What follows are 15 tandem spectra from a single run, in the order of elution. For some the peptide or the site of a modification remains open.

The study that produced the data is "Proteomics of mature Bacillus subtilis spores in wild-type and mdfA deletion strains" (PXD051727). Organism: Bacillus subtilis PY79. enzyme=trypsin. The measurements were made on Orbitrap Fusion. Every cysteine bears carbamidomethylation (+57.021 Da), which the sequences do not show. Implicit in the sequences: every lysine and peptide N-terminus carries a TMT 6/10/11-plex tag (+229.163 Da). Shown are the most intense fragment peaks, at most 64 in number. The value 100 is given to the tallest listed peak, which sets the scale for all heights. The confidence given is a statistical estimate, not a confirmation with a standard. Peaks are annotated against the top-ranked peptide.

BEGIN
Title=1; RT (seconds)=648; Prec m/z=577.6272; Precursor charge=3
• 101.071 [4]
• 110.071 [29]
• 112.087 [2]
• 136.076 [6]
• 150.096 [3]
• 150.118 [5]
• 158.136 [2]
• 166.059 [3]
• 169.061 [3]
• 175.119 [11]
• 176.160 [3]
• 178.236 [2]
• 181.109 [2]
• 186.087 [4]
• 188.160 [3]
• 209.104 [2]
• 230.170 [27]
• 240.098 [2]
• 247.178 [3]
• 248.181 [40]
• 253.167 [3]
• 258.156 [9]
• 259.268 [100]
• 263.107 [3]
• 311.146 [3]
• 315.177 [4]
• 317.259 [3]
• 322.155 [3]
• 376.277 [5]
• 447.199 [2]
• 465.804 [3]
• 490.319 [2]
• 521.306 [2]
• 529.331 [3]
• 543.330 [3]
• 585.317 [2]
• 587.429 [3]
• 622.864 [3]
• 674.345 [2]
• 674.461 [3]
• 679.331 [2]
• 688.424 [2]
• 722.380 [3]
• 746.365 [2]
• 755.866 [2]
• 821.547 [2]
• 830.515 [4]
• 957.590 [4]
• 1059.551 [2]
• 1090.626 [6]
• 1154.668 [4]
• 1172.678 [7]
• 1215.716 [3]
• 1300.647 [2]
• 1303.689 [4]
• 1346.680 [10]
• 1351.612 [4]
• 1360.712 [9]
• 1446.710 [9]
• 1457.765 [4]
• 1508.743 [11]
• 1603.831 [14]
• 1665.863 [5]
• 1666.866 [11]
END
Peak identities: no assignments
Putative IDs: unidentified

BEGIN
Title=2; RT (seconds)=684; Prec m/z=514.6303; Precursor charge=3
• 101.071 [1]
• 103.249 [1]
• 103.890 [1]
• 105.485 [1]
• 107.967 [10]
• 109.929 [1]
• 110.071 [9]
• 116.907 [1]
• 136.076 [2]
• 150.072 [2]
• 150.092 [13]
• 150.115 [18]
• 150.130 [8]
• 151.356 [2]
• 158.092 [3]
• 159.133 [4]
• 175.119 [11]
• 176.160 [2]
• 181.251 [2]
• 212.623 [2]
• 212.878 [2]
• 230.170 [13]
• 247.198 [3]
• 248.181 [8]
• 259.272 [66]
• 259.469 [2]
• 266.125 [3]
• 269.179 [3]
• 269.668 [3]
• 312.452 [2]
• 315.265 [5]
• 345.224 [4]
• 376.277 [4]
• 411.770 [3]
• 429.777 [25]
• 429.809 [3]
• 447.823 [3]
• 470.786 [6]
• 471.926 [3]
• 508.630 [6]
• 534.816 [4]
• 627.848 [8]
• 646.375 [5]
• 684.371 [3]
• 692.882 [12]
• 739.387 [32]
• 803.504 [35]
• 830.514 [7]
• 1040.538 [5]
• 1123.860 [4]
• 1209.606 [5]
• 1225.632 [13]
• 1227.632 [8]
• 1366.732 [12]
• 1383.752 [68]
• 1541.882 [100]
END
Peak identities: 175.119: y1, 345.224: y3, 739.387: y6, 803.504: b3, 470.786: b4²⁺, 534.816: b5²⁺, 627.848: b7²⁺, 158.092: y1-NH3, 508.630: prec-H2O³⁺, 1541.882: prec, 101.071: Imm-Q, 110.071: Imm-H, 230.170: intact tag
Putative IDs: {"TKDHQEGIR": "very likely"}
Molecular formula: C60[13C]8H114N18[15N]2O20
Protein: Putative enoyl-CoA hydratase/isomerase YhaR (yhaR, O07533)

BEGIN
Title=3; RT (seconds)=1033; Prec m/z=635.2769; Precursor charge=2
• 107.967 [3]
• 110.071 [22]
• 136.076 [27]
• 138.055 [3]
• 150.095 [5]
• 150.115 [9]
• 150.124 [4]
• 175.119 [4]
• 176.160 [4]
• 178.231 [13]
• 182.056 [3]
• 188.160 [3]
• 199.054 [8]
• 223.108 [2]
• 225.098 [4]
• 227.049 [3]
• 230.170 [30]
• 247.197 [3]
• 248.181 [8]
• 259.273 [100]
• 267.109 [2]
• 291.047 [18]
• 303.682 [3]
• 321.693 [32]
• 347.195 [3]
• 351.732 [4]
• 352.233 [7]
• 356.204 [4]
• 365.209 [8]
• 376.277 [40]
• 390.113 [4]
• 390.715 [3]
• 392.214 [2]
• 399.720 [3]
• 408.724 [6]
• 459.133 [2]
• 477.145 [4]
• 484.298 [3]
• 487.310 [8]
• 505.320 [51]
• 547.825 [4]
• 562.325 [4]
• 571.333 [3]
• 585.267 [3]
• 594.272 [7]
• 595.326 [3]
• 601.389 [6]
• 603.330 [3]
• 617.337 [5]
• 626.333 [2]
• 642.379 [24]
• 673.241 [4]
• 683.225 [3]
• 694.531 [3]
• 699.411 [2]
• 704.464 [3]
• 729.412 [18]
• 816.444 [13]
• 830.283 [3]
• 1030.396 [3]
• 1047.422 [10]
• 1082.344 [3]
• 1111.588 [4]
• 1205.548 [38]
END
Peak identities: no assignments
Putative IDs: no reliable match

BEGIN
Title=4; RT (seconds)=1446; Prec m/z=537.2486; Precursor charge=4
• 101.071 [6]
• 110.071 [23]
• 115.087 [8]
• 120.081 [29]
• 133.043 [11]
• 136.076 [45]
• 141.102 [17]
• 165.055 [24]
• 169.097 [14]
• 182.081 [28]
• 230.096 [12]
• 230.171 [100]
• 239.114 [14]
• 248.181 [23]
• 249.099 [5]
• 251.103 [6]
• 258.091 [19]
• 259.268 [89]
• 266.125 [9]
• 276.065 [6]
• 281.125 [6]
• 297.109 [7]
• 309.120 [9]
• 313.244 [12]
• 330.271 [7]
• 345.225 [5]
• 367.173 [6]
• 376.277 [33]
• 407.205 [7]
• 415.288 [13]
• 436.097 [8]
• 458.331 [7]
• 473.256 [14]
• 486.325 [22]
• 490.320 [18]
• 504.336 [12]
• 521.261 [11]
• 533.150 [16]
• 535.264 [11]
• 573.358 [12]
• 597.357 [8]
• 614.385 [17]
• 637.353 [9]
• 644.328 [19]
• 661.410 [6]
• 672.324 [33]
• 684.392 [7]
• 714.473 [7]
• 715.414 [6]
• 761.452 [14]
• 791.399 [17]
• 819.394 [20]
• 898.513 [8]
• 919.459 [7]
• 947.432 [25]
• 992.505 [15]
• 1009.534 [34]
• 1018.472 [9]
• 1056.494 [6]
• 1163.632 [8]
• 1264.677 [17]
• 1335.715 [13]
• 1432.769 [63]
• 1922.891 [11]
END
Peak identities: no assignments
Putative IDs: not identified

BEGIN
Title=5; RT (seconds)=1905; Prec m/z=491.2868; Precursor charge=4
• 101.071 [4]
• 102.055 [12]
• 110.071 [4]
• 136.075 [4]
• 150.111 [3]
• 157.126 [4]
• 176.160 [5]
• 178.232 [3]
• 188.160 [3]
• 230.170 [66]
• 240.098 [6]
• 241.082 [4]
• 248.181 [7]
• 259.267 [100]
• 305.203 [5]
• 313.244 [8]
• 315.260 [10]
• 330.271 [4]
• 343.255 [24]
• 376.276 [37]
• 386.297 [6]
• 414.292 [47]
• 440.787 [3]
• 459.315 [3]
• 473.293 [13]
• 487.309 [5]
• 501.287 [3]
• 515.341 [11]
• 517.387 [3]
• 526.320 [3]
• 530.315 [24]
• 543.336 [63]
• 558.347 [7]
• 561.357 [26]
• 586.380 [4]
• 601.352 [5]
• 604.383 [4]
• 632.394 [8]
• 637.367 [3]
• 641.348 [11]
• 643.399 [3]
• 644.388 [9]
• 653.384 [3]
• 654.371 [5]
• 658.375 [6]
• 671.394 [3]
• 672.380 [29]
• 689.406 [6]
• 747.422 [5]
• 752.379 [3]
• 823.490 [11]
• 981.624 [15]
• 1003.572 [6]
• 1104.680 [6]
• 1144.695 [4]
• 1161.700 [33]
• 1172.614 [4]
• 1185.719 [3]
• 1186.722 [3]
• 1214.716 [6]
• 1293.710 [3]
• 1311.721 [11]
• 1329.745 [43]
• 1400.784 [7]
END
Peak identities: 376.276: y1, 561.357: y3, 632.394: y4, 747.422: y5, 1104.680: y6, 1161.700: y7, 343.255: b1, 414.292: b2, 543.336: b3, 672.380: b4, 1214.716: b7, 1329.745: b8, 1400.784: b9, 473.293: y2-NH3, 654.371: b4-H2O, 315.260: a1, 386.297: a2, 515.341: a3, 644.388: a4, 1186.722: a7, 530.315: GKD internal, 601.352: GKDA internal, 658.375: QGKD internal, 101.071: Imm-Q, 102.055: Imm-E, 230.170: intact tag
Putative IDs: {"IAEEQGKDAANK picked at isotope +1": "very likely"}
Molecular formula: C76[13C]12H148N19[15N]3O27

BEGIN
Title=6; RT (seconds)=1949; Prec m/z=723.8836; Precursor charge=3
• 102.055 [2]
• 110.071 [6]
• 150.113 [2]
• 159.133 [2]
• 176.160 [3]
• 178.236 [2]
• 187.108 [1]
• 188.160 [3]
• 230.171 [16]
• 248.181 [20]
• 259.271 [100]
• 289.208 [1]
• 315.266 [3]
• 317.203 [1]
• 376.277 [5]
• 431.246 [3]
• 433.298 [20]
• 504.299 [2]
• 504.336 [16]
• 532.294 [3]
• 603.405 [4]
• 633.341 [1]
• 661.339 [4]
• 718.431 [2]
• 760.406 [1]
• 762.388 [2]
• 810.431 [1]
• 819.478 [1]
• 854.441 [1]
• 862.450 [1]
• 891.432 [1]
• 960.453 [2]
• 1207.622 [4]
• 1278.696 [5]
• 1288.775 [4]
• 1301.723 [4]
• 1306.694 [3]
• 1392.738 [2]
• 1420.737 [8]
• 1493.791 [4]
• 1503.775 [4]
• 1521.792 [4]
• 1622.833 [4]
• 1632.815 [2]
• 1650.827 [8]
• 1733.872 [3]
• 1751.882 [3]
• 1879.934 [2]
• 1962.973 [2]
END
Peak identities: no assignments
Putative IDs: no reliable match

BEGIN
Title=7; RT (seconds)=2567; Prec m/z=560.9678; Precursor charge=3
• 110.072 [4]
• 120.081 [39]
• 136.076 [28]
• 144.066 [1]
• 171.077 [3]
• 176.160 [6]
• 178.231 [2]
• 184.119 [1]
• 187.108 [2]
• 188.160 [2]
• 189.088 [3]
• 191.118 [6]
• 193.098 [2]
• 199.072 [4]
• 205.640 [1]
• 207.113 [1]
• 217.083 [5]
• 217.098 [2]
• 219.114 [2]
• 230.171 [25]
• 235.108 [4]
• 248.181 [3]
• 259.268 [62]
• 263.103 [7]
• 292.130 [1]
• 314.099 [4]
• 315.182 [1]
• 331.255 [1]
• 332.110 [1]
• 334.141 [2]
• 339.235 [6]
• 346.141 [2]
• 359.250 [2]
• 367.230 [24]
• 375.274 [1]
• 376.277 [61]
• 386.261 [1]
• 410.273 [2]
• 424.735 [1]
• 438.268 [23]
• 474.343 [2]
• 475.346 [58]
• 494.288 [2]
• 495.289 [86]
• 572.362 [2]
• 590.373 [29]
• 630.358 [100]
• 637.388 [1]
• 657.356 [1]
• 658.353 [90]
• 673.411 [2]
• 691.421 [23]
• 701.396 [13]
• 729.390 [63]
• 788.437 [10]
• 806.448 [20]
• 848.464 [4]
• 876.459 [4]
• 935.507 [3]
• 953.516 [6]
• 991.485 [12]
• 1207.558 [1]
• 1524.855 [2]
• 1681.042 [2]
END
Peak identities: 376.277: y1, 788.437: y4, 935.507: y5, 367.230: b1, 184.119: b1²⁺, 438.268: b2, 495.289: b3, 359.250: y1-NH3, 339.235: a1, 410.273: a2, 110.072: Imm-H, 120.081: Imm-F, 230.171: intact tag
Putative IDs: {"HAGNHFQM(ox)HK": "long shot"}
Probably co-isolated: HAGYAFDTDVK, 3+, precursor 561.30. Ions: 475.346: y2, 590.373: y3, 658.353: b4, 691.421: y4, 729.390: b5, 806.448: y5, 876.459: b6, 953.516: y6, 991.485: b7, 1207.558: b9

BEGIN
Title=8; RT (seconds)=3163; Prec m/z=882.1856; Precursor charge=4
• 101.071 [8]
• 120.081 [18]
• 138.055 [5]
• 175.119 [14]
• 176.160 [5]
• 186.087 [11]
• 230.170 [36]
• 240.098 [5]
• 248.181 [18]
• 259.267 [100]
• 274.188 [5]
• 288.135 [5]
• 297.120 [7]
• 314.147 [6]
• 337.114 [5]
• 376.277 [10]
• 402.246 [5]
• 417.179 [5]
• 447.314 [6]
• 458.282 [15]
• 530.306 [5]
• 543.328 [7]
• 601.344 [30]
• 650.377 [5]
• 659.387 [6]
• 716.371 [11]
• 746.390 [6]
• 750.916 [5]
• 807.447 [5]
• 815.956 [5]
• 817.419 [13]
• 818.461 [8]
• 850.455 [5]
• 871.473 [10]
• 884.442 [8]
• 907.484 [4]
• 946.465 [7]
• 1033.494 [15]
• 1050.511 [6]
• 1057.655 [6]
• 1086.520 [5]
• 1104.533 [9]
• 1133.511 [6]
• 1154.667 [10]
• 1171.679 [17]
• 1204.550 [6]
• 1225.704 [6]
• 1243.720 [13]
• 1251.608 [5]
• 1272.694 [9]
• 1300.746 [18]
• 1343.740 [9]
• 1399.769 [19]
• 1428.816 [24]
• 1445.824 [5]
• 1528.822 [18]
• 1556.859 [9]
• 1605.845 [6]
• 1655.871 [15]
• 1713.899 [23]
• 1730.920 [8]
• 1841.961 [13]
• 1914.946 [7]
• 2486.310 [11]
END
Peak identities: no assignments
Putative IDs: no confident match

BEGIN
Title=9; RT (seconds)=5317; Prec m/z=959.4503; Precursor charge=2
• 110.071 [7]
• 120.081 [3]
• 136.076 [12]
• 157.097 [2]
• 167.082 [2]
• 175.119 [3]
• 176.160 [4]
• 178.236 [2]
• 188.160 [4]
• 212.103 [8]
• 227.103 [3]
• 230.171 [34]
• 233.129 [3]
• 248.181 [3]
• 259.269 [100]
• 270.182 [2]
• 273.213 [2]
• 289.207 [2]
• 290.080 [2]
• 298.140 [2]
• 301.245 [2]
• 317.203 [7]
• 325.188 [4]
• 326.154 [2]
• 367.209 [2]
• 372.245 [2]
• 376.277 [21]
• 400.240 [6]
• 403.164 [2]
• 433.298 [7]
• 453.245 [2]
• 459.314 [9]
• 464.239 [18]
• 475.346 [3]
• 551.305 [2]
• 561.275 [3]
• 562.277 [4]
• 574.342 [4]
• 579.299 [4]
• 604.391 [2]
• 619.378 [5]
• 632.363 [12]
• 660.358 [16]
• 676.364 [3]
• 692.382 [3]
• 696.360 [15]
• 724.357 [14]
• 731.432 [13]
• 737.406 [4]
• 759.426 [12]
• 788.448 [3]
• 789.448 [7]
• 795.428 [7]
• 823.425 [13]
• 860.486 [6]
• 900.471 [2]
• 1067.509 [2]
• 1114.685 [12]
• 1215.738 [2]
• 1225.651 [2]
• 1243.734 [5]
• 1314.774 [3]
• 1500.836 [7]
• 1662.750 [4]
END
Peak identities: no assignments
Putative IDs: unidentified

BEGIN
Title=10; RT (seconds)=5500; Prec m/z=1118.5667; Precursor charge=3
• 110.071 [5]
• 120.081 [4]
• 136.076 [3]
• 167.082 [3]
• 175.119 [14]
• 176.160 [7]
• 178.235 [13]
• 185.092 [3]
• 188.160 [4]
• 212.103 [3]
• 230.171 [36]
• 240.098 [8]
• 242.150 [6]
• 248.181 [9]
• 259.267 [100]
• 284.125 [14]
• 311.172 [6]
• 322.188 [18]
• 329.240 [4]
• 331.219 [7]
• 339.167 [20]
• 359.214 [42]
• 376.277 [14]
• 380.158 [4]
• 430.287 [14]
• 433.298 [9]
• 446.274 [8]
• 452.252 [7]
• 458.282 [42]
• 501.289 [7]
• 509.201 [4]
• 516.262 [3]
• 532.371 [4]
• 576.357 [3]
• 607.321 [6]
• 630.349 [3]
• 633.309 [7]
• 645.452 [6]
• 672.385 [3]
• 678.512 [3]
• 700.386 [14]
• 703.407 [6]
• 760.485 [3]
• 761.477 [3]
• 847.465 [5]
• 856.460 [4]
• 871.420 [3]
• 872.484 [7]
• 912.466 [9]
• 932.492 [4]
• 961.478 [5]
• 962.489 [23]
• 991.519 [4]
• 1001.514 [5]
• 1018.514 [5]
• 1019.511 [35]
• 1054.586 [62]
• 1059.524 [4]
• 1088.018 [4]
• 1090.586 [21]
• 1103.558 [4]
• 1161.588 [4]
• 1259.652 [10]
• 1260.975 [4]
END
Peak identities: no assignments
Putative IDs: no reliable match

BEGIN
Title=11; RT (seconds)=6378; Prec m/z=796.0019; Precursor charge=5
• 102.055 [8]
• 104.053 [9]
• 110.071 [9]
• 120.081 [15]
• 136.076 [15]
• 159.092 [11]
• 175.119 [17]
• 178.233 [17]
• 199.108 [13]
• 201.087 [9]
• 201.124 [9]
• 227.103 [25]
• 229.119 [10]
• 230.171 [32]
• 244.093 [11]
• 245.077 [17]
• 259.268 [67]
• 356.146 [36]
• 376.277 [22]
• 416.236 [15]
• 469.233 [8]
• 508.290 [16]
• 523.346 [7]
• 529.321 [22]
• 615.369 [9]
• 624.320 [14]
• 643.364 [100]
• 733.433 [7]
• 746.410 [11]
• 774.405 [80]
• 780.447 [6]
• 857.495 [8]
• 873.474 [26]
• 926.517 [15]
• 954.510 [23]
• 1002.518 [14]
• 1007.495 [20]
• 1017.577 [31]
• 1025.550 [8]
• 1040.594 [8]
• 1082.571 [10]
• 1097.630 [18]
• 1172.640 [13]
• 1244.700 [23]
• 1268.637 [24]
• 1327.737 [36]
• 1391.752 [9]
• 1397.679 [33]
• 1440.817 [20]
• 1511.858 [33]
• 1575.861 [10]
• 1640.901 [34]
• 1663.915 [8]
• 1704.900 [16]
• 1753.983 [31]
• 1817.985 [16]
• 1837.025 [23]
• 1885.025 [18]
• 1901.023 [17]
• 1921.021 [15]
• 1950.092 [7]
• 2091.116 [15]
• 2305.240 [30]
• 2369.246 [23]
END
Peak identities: no assignments
Putative IDs: unidentified

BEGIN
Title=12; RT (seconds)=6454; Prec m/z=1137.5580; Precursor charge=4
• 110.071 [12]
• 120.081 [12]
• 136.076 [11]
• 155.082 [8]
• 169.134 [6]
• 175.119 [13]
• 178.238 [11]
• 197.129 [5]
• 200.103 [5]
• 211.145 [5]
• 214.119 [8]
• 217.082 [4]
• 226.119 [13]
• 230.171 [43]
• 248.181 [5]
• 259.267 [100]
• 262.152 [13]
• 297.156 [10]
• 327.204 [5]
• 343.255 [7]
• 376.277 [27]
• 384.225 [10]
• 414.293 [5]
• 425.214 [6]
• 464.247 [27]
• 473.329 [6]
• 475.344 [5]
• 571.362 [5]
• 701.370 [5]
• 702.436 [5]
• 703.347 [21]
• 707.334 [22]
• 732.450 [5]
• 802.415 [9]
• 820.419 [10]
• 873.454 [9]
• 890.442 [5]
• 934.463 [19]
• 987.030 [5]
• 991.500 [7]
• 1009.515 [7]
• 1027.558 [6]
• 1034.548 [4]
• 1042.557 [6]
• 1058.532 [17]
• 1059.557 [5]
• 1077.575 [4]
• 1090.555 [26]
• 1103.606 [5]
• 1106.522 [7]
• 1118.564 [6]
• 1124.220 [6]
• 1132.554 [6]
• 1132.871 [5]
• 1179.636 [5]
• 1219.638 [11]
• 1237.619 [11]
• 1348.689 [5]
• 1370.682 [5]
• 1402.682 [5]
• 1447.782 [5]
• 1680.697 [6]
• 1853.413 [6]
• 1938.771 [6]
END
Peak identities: no assignments
Putative IDs: unknown

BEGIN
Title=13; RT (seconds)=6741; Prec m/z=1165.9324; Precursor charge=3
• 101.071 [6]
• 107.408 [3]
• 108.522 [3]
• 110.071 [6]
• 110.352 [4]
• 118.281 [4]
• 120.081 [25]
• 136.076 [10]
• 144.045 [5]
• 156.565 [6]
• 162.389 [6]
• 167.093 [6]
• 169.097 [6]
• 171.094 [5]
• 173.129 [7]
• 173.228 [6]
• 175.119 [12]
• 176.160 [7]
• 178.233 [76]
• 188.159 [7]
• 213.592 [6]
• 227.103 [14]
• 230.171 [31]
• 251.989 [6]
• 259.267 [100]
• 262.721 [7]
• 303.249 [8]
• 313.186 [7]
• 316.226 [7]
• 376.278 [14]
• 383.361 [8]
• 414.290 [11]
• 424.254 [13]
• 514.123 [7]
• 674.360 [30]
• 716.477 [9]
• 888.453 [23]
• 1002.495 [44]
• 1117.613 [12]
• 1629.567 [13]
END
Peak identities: no assignments
Putative IDs: no peptide assigned

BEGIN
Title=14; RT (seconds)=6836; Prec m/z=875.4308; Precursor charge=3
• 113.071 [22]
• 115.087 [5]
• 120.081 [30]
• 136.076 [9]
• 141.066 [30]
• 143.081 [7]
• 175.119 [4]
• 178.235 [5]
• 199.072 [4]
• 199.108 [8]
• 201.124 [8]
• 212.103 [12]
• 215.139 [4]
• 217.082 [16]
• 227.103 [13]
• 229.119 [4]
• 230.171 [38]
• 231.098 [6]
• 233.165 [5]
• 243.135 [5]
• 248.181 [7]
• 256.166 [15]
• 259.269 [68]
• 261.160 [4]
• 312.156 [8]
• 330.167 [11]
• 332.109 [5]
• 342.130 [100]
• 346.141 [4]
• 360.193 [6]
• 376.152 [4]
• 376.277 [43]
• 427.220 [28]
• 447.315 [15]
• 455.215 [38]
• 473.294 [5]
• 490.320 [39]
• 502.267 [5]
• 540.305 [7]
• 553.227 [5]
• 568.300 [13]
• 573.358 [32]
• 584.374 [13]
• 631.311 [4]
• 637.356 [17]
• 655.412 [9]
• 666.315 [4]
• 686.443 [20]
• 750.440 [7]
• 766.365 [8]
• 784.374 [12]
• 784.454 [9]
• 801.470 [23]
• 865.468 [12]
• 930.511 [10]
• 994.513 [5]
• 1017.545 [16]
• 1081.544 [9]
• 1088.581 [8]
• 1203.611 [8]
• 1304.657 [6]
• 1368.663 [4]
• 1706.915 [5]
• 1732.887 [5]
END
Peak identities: no assignments
Putative IDs: none found

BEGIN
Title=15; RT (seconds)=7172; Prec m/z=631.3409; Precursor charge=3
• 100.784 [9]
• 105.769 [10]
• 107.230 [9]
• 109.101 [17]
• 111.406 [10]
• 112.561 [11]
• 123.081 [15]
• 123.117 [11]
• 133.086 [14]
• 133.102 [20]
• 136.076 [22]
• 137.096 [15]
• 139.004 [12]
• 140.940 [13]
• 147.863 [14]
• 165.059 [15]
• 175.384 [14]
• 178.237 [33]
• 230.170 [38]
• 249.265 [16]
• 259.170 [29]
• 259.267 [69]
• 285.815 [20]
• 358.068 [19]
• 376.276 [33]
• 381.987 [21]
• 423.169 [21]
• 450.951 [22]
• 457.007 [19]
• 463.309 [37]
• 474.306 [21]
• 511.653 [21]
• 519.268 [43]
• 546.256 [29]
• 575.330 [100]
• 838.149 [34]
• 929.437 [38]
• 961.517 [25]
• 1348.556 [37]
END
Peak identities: no assignments
Putative IDs: unidentified